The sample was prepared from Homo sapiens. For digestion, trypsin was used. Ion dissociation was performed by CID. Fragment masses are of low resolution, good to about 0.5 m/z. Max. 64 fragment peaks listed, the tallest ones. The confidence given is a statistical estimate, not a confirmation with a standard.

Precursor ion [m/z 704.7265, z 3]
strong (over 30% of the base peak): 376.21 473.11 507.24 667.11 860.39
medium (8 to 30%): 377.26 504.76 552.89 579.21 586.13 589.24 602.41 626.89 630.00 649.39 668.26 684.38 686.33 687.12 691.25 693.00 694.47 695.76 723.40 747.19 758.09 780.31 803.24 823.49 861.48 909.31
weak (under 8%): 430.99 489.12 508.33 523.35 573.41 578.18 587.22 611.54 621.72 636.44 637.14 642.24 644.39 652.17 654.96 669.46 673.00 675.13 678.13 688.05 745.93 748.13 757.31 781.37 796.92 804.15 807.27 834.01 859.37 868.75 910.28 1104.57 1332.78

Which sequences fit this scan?
(tmt)-SPIGYLPFVEIC(cam)MK(tmt)
Assignment confidence: firm, 99%

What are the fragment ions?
{"y3 or b10^2": 667.11, "b6": 860.39, "y1": 376.21, "y2": 507.24, "b11^2": 723.40, "b9^2": 602.41, "y8^2": 626.89, "b5": 747.19, "y4": 780.31, "b12^2": 803.24, "y5": 909.31, "b8^2": 552.89, "b6 13C": 861.48, "y1 13C": 377.26, "y6^2": 504.76, "b13^2": 868.75, "b10": 1332.78, "y2-H2O": 489.12, "y7^2": 578.18, "b8": 1104.57, "y4 13C": 781.37, "y5 13C": 910.28, "b5 13C": 748.13, "y2 13C": 508.33}

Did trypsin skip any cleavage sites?
No missed cleavages.

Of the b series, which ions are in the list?
b5, b6, b8, b9, b10, b11, b12 and b13.